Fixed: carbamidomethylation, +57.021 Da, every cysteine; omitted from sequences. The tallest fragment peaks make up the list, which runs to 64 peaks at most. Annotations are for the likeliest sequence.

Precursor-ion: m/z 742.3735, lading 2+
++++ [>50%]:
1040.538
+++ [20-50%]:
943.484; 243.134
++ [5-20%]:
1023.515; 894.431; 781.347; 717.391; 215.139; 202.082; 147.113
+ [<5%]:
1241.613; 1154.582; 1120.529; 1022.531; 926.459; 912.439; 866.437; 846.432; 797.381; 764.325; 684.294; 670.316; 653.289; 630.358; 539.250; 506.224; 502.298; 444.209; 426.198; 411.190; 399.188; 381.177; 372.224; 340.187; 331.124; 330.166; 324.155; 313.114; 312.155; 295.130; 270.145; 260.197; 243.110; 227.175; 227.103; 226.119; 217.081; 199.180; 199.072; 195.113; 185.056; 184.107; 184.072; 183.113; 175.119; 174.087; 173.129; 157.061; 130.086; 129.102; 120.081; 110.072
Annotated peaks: 147.113 is y1 +K, 260.197 is y2 +I, 502.298 is y4 +NQ, 630.358 is y5 +Q, 717.391 is y6 +S, 846.432 is y7 +E, 943.484 is y8 +P, 1040.538 is y9 +P, 1154.582 is y10 +N, 1241.613 is y11 +S, 243.134 is b2 +IE, 330.166 is b3 +S, 444.209 is b4 +N, 129.102 is y1-H2O, 130.086 is y1-NH3, 926.459 is y8-NH3, 1022.531 is y9-H2O, 1023.515 is y9-NH3, 312.155 is b3-H2O, 426.198 is b4-H2O, 215.139 is a2, 174.087 is internal SN-CO, 184.072 is internal SN-H2O, 195.113 is internal PP, 199.072 is internal ES-H2O, 202.082 is internal SN, 217.081 is internal ES, 227.103 is internal PE, 243.110 is internal QN, 313.114 is internal ESN-H2O, 324.155 is internal PPE, 331.124 is internal ESN, 411.190 is internal PPES, 539.250 is internal PPESQ, 653.289 is internal PPESQN, 684.294 is internal PESQNQ
ID: IESNPPESQNQIK
Match probability: 99%
Close rivals: none found
Modified residues: none; Chemical formula: C62H102N18O24; Theoretical neutral mass: 1482.7314 Da; Precursor error: +0.7 ppm; Matched intensity: 84%; Bond coverage: 10 of 12; Residues the ladder does not order: I1-E2, N10-Q11

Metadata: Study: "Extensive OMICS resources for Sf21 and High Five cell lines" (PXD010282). Species listed for the study: Spodoptera frugiperda and Trichoplusia ni. Protein digestion was performed with trypsin. Fragment m/z values are singly charged equivalents where a charge could be assigned, and as recorded otherwise.